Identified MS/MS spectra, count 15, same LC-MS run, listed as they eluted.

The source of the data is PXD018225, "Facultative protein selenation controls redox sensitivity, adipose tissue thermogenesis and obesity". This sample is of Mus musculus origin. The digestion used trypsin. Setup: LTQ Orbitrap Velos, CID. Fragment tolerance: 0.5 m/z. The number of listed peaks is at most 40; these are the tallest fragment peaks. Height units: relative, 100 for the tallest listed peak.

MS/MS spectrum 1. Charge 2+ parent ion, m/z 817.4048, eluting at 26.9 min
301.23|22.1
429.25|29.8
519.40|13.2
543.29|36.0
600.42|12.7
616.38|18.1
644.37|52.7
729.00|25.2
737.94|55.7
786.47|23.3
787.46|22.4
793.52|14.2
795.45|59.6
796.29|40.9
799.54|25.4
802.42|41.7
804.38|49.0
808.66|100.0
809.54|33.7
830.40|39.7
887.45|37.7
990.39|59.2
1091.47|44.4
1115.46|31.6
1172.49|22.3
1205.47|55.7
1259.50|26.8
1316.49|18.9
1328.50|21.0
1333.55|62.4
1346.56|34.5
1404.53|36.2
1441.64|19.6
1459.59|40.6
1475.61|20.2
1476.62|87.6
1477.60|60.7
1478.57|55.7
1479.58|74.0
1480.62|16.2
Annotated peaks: 519.40 (y5), 804.38 (y7), 990.39 (y8), 1091.47 (y9), 1205.47 (y10), 1333.55 (y11), 301.23 (b1), 429.25 (b2), 543.29 (b3), 644.37 (b4), 830.40 (b5), 887.45 (b6), 1115.46 (b7), 1172.49 (b8), 1259.50 (b9), 1346.56 (b10), 1459.59 (b11), 1316.49 (y11-NH3), 1328.50 (b10-H2O), 1441.64 (b11-H2O), 616.38 (a4), 802.42 (a5), 808.66 (p-H2O²⁺)
Putative IDs:
1. (+229.16)-AQNTWGC(+125.05)GSSLR [99%]

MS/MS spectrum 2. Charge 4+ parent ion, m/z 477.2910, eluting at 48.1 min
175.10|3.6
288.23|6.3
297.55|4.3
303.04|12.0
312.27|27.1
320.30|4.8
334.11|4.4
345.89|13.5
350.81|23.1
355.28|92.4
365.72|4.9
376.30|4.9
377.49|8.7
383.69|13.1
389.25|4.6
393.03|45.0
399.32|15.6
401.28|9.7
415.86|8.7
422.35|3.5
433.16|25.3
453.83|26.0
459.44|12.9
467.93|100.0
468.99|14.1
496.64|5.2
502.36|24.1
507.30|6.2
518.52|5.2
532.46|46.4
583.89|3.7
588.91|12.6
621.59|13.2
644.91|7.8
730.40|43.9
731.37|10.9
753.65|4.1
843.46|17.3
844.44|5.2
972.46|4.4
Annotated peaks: 175.10 (y1), 288.23 (y2), 401.28 (y3), 502.36 (y4), 730.40 (y5), 365.72 (y5²⁺), 843.46 (y6), 422.35 (y6²⁺), 972.46 (y7), 350.81 (b2²⁺), 399.32 (b3²⁺), 467.93 (b4²⁺), 532.46 (b5²⁺), 355.28 (b5³⁺), 588.91 (b6²⁺), 393.03 (b6³⁺), 753.65 (b8²⁺), 731.37 (y5 iso1), 844.44 (y6 iso1)
Putative IDs:
1. (+229.16)-K(+229.16)LPHELC(+125.05)TLIR [99%]

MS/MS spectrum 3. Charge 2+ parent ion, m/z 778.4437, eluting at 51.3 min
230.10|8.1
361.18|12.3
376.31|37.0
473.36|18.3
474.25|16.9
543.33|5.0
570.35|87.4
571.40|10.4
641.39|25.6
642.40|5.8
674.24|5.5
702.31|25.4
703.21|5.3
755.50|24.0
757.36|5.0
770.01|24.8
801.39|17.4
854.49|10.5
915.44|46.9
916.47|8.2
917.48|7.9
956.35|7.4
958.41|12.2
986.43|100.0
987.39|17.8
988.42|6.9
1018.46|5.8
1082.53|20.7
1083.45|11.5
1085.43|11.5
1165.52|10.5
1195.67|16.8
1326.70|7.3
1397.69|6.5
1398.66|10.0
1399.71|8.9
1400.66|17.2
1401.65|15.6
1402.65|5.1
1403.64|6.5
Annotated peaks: 376.31 (y1), 473.36 (y2), 570.35 (y3), 641.39 (y4), 755.50 (y5), 854.49 (y6), 1082.53 (y7), 1195.67 (y8), 361.18 (b1), 474.25 (b2), 702.31 (b3), 801.39 (b4), 915.44 (b5), 986.43 (b6), 674.24 (a3), 571.40 (y3 iso1), 642.40 (y4 iso1), 703.21 (b3 iso1), 916.47 (b5 iso1), 987.39 (b6 iso1)
Putative IDs:
1. (+229.16)-MLC(+125.05)VNAPPK(+229.16) [99%]

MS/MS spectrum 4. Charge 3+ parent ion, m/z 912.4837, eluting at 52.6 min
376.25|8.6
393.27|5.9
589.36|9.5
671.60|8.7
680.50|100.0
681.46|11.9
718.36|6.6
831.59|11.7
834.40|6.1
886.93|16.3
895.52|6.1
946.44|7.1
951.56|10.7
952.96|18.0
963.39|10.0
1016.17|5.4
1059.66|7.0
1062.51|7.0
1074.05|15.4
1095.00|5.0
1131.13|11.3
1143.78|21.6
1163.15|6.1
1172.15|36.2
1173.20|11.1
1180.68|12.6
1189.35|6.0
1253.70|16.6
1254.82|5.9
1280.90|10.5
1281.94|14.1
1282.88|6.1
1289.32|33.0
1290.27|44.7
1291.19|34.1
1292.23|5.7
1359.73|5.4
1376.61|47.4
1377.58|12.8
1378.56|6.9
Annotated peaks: 376.25 (y1), 589.36 (y3), 718.36 (y4), 831.59 (y5), 946.44 (y6), 1359.73 (y10), 680.50 (y10²⁺), 951.56 (y15²⁺), 1016.17 (y16²⁺), 1059.66 (y17²⁺), 1095.00 (y18²⁺), 1143.78 (y19²⁺), 1172.15 (y20²⁺), 393.27 (b1), 834.40 (b6), 963.39 (b7), 1062.51 (b8), 1376.61 (b11), 895.52 (b15²⁺), 952.96 (b16²⁺), 1074.05 (b18²⁺), 1131.13 (b19²⁺), 1180.68 (b20²⁺), 1163.15 (y20-H2O²⁺), 1377.58 (b11 iso1)
Putative IDs:
1. (+229.16)-YGPASEEVQADSGIRDLENVK(+229.16) [99%]

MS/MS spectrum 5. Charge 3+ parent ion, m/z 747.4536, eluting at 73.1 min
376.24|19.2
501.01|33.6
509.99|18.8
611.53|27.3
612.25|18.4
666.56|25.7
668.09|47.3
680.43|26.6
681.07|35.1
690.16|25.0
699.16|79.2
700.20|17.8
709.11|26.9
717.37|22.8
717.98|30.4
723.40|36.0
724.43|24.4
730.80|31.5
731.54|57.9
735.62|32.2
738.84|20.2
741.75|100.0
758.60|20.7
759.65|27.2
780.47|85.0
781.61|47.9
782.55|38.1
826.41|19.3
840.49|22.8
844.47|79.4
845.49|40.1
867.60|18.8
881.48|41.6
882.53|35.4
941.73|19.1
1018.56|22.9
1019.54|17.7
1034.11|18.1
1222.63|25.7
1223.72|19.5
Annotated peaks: 723.40 (y7), 780.47 (y8), 881.48 (y9), 1018.56 (y10), 509.99 (y10²⁺), 699.16 (y14²⁺), 844.47 (b6), 1222.63 (b10), 612.25 (b10²⁺), 680.43 (b11²⁺), 730.80 (b12²⁺), 759.65 (b13²⁺), 941.73 (b17²⁺), 1034.11 (b19²⁺), 840.49 (y17-H2O²⁺), 826.41 (b6-H2O), 741.75 (p-H2O³⁺), 781.61 (y8 iso1), 845.49 (b6 iso1), 1019.54 (y10 iso1), 1223.72 (b10 iso1)
Putative IDs:
1. (+229.16)-LTVTISPPLAHTGPAPVLAR [90%]

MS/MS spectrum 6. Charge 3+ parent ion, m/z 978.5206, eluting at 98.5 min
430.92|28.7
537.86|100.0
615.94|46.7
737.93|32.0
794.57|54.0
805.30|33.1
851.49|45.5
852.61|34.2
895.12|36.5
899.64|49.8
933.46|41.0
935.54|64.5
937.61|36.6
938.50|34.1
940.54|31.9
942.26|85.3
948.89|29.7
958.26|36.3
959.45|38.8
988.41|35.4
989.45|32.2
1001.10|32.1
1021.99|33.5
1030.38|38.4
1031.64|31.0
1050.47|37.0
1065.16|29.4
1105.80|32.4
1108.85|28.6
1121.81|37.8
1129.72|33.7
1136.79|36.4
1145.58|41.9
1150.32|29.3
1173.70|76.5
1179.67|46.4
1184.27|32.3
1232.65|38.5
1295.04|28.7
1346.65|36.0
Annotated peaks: 805.30 (y6), 933.46 (y7), 1145.58 (y9), 1232.65 (y10), 1346.65 (y11), 988.41 (y17²⁺), 430.92 (b4²⁺), 537.86 (b6²⁺), 1173.70 (b7), 615.94 (b8²⁺), 737.93 (b10²⁺), 794.57 (b11²⁺), 851.49 (b12²⁺), 895.12 (b13²⁺), 1001.10 (b15²⁺), 1065.16 (b16²⁺), 1129.72 (b17²⁺)
Putative IDs:
1. (+229.16)-K(+229.16)GTDVDVGPFLNSLVQEGEWER [99%]

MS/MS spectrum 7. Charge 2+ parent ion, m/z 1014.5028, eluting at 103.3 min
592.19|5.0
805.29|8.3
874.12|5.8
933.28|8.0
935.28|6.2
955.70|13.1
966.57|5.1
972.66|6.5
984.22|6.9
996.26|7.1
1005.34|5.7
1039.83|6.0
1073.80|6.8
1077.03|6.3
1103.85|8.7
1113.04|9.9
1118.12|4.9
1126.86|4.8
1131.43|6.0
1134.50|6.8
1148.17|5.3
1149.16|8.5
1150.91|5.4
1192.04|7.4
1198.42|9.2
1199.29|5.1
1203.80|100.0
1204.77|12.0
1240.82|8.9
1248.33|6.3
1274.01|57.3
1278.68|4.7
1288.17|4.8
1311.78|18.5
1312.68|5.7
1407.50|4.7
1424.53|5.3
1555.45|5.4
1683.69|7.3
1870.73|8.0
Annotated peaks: 1278.68 (y7), 1683.69 (y10), 1198.42 (b7), 1311.78 (b8), 1424.53 (b9), 1199.29 (b7 iso1), 1312.68 (b8 iso1)
Putative IDs:
1. (+229.16)-DFEEGC(+125.05)YLLC(+125.05)K(+229.16) [90%]

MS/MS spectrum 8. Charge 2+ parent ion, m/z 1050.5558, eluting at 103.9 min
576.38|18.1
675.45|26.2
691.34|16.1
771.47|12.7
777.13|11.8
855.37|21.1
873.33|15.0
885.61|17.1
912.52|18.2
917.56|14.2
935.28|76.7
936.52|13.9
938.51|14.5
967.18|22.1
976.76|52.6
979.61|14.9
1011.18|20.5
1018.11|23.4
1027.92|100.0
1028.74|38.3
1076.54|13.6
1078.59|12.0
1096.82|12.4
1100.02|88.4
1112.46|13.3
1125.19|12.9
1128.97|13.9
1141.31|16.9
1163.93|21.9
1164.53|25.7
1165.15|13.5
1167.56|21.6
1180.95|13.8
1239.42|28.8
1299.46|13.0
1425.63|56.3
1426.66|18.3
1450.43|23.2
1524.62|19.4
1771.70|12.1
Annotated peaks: 855.37 (y8), 912.52 (y9), 1239.42 (y11), 1425.63 (y12), 1524.62 (y13), 576.38 (b3), 675.45 (b4), 1771.70 (b13), 1426.66 (y12 iso1)
Putative IDs:
1. (+229.16)-AFQVWC(+125.05)VGNEALVGPR [90%]

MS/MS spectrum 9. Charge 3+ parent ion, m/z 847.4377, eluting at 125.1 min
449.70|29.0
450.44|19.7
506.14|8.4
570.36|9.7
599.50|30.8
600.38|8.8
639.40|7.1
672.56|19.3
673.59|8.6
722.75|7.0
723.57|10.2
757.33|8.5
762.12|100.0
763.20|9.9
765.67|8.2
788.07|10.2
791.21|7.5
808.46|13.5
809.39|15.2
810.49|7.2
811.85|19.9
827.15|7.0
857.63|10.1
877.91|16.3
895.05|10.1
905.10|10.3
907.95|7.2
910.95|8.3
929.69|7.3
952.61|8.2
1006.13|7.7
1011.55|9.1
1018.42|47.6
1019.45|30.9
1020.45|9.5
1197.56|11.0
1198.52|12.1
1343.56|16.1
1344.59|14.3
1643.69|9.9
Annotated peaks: 808.46 (y6), 1018.42 (y8), 1343.56 (y11), 672.56 (y11²⁺), 765.67 (y12²⁺), 449.70 (b7²⁺), 1011.55 (b8), 506.14 (b8²⁺), 1197.56 (b9), 599.50 (b9²⁺), 762.12 (b12²⁺), 952.61 (b16²⁺), 791.21 (y6-NH3), 1019.45 (y8 iso1), 1344.59 (y11 iso1)
Putative IDs:
1. (+229.16)-DRGGPADIWPLDPLNGEWFR [90%]

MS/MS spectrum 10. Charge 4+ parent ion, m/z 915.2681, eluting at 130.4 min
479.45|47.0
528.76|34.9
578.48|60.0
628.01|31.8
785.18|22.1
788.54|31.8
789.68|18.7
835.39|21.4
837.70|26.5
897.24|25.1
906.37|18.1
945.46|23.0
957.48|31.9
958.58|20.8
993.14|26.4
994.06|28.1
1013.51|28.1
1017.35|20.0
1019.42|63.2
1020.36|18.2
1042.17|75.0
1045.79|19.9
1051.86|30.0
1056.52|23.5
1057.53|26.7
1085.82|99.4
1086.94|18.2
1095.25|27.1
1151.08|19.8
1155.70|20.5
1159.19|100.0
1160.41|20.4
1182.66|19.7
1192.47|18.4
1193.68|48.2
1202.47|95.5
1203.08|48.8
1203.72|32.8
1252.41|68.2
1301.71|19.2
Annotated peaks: 1301.71 (y6), 1042.17 (y14²⁺), 1085.82 (y15²⁺), 1159.19 (y16²⁺), 1202.47 (y17²⁺), 1252.41 (y18²⁺), 835.39 (y18³⁺), 957.48 (b8), 1056.52 (b9), 1155.70 (b10), 788.54 (b14²⁺), 993.14 (b18²⁺), 958.58 (b8 iso1)
Putative IDs:
1. (+229.16)-ISALQSAGVVVSM(+15.99)SPAQLGTTIYK(+229.16)EFEK(+229.16) [90%]

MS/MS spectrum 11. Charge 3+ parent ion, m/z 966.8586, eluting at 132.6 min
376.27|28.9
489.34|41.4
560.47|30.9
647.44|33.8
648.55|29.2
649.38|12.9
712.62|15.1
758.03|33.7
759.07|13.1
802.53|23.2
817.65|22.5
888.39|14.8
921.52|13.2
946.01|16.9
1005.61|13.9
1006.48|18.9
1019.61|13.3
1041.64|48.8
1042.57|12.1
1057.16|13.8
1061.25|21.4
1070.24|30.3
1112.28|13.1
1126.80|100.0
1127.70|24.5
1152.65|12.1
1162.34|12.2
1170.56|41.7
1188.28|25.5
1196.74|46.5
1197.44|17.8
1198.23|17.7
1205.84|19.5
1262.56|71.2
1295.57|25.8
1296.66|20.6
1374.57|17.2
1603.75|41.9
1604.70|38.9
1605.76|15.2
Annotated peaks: 376.27 (y1), 489.34 (y2), 560.47 (y3), 647.44 (y4), 817.65 (y6), 888.39 (y7), 1295.57 (y10), 712.62 (y12²⁺), 1374.57 (b10), 1603.75 (b13), 802.53 (b13²⁺), 1006.48 (b16²⁺), 1041.64 (b17²⁺), 1070.24 (b18²⁺), 1126.80 (b19²⁺), 1170.56 (b20²⁺), 1205.84 (b21²⁺), 1262.56 (b22²⁺), 758.03 (b12-H2O²⁺), 1061.25 (b18-H2O²⁺), 1196.74 (b21-H2O²⁺), 1296.66 (y10 iso1), 1604.70 (b13 iso1)
Putative IDs:
1. (+229.16)-IGIVGGC(+125.05)QEYTGAPYFAGISALK(+229.16) [90%]

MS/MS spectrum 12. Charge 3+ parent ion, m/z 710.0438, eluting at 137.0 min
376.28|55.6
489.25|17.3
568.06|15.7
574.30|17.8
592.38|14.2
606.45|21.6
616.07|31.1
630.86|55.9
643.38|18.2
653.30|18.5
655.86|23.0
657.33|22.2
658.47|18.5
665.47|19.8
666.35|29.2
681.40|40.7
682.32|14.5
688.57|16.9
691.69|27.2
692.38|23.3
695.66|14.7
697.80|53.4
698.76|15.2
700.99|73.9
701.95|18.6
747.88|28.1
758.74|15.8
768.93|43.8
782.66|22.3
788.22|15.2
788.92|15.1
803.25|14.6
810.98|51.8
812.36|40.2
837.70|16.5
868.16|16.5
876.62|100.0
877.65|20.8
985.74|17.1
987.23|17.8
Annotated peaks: 376.28 (y1), 592.38 (y3), 697.80 (y10²⁺), 606.45 (b7²⁺), 655.86 (b8²⁺), 768.93 (b10²⁺), 812.36 (b11²⁺), 574.30 (y3-H2O), 868.16 (b12-H2O²⁺)
Putative IDs:
1. (+229.16)-C(+125.05)EFQDAYVLLSEK(+229.16) [90%]

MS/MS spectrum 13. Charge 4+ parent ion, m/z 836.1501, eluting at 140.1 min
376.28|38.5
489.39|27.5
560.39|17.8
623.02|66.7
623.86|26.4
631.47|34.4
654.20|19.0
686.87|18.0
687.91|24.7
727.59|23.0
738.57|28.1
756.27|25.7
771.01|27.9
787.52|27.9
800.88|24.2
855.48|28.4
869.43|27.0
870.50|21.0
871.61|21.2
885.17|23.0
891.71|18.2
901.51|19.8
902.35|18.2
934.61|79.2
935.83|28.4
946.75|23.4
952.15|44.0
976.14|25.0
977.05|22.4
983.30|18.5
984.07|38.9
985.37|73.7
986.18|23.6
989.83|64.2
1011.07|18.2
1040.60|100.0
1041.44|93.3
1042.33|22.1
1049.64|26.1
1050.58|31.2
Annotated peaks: 376.28 (y1), 489.39 (y2), 560.39 (y3), 631.47 (y4), 989.83 (y8), 623.02 (y11²⁺), 787.52 (y14²⁺), 901.51 (y15²⁺), 983.30 (y16²⁺), 934.61 (b12²⁺), 985.37 (b13²⁺), 1049.64 (b14²⁺), 976.14 (b13-H2O²⁺), 1040.60 (b14-H2O²⁺)
Putative IDs:
1. (+229.16)-MTEQPMMC(+125.05)AYC(+125.05)VTEPSAGSDVAAIK(+229.16) [90%]

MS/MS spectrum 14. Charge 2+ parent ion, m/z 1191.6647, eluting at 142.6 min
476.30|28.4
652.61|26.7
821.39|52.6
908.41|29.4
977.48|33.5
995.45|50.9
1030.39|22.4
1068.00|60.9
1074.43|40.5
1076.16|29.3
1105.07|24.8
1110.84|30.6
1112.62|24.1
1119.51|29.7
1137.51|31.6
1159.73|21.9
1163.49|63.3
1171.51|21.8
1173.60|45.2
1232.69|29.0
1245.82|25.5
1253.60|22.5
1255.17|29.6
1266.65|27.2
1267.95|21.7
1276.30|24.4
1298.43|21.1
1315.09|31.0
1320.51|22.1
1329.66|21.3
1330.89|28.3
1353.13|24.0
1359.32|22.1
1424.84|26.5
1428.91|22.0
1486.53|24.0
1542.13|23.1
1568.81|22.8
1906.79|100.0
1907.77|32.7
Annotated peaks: 652.61 (y3), 1568.81 (y11), 1906.79 (y14), 476.30 (b2), 1173.60 (b8), 1907.77 (y14 iso1)
Putative IDs:
1. (+229.16)-FVPIQTEEMELAIFEK(+229.16) [90%]

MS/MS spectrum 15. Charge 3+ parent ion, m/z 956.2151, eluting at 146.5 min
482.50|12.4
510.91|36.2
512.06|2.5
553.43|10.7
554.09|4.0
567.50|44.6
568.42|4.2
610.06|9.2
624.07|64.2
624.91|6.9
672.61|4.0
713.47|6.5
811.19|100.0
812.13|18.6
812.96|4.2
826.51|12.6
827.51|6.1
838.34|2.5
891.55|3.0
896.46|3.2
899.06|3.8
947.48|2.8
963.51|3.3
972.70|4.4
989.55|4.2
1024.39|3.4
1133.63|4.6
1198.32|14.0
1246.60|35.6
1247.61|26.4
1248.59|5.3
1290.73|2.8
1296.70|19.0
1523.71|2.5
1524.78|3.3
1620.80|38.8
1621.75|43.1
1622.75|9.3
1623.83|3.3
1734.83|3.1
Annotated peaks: 972.70 (y8), 1523.71 (y12), 1620.80 (y13), 811.19 (y13²⁺), 713.47 (b4), 826.51 (b5), 963.51 (b6), 482.50 (b6²⁺), 510.91 (b7²⁺), 1133.63 (b8), 567.50 (b8²⁺), 1246.60 (b9), 624.07 (b9²⁺), 672.61 (b10²⁺), 891.55 (b13²⁺), 827.51 (b5 iso1), 1247.61 (b9 iso1), 1621.75 (y13 iso1)
Putative IDs:
1. (+229.16)-QQLNIHGLLPPC(+125.05)IISQELQVLR [90%]